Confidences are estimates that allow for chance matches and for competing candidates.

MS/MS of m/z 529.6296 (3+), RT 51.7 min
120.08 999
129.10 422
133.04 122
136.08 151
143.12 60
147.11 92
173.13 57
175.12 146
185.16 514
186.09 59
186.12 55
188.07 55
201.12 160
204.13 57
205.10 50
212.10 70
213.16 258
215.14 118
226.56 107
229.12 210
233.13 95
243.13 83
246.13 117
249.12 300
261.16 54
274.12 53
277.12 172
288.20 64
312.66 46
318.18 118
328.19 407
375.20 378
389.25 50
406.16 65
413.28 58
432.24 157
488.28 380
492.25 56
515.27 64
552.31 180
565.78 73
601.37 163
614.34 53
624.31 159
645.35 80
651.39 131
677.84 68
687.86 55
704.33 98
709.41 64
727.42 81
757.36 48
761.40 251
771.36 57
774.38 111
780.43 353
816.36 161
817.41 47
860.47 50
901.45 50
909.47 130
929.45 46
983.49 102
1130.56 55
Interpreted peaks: y1 = 147.11, y2 = 204.13, y3 = 261.16, y4 = 318.18, y5 = 375.20, y6 = 488.28, y7 = 601.37, y8 = 761.40, y9 = 860.47, y14++ = 687.86, b2 = 213.16, b7 = 727.42, y1-H2O = 129.10, y2-H2O = 186.12, b7-H2O = 709.41, a2 = 185.16, C(cam) immonium = 133.04
Candidate: LVKPGMTVC[+57.0215]IIGGGGK
Estimated probability: 99%
Next best: nothing close
PTMs: carbamidomethylation on C9
Chemical formula: C69H123N19O19S2
Precursor error: -0.9 ppm
Intensity explained: 34%
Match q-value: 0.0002
Species: Fervidobacterium pennivorans
Neutral mass: 1585.867 Da

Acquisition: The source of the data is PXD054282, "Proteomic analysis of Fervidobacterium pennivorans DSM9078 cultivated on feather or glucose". The sample was taken from Fervidobacterium pennivorans DSM 9078. Sample conditions: strain: DSM 9078; genome: CP003260. Proteins were cut into peptides with trypsin. Mass spectrometer: Orbitrap Exploris 480.